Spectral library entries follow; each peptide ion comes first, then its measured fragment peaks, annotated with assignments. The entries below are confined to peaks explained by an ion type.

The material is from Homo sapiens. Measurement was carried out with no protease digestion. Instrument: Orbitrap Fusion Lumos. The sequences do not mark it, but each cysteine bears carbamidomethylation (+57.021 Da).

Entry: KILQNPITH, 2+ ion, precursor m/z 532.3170
110.071 / 86 "immonium H"
156.076 / 504 "y1"
239.113 / 54 "y2-H2O"
242.186 / 105 "b2"
257.124 / 436 "y2"
312.191 / 48 "PIT internal"
467.259 / 253 "y4"
483.329 / 52 "b4"
523.312 / 117 "parent-H2O²⁺"
523.805 / 223 "parent-NH3²⁺"
580.346 / 84 "b5-NH3"
581.302 / 220 "y5"
597.372 / 109 "b5"
692.337 / 116 "y6-NH3"
709.363 / 132 "y6"
779.516 / 52 "a7"
807.504 / 339 "b7"
822.445 / 999 "y7"
890.547 / 70 "b8-H2O"
891.535 / 56 "b8-NH3"
908.557 / 426 "b8"
935.531 / 376 "y8"
Certainty: very high

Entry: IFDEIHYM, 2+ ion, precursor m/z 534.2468
120.081 / 305 "immonium F"
136.075 / 33 "immonium Y"
150.058 / 11 "y1"
233.164 / 558 "a2"
245.076 / 20 "DE internal"
251.150 / 40 "IH internal"
261.159 / 103 "b2"
263.102 / 22 "FD internal"
273.133 / 14 "HY-CO internal"
301.128 / 74 "HY internal"
313.121 / 39 "y2"
358.161 / 15 "DEI internal"
376.187 / 18 "b3"
380.191 / 34 "EIH internal"
392.145 / 22 "FDE internal"
414.212 / 21 "IHY internal"
450.179 / 426 "y3"
477.234 / 16 "a4"
477.705 / 18 "y7²⁺"
495.219 / 314 "DEIH internal"
505.229 / 28 "b4"
563.263 / 127 "y4"
692.307 / 108 "y5"
755.370 / 22 "b6"
789.323 / 28 "y6-H2O"
807.333 / 999 "y6"
954.400 / 934 "y7"
Certainty: very high

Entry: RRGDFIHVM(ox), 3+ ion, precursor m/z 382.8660
110.071 / 263 "immonium H"
120.081 / 44 "immonium F"
166.053 / 156 "y1"
201.123 / 50 "y2-CH4SO"
209.140 / 14 "HV-CO internal"
237.134 / 15 "HV internal"
265.121 / 46 "y2"
313.208 / 10 "b2"
338.182 / 16 "y3-CH4SO"
398.218 / 24 "FIH internal"
402.180 / 16 "y3"
468.231 / 46 "b4-NH3"
485.256 / 319 "b4"
604.330 / 27 "a5"
615.299 / 36 "b5-NH3"
632.325 / 230 "b5"
717.415 / 393 "a6"
728.383 / 82 "b6-NH3"
745.410 / 568 "b6"
854.472 / 699 "a7"
865.447 / 38 "b7-NH3"
882.476 / 999 "b7"
953.541 / 236 "a8"
981.536 / 23 "b8"
1146.581 / 127 "parent"
Certainty: very high

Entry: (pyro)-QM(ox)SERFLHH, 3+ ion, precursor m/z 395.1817
102.055 / 48 "immonium E"
110.071 / 819 "immonium H"
120.081 / 99 "immonium F"
156.076 / 999 "y1"
195.076 / 503 "b2-CH4SO"
259.074 / 163 "b2"
275.124 / 136 "y2-H2O"
293.136 / 60 "y2"
355.171 / 40 "SER-H2O internal"
373.181 / 52 "SER internal"
554.318 / 46 "RFLH internal"
567.252 / 40 "b5-CH4SO"
631.250 / 38 "b5"
709.387 / 104 "y5"
714.320 / 51 "b6-CH4SO"
820.419 / 81 "y6-H2O"
827.404 / 127 "b7-CH4SO"
838.427 / 98 "y6"
907.449 / 584 "y7-H2O"
925.461 / 619 "y7"
Certainty: very high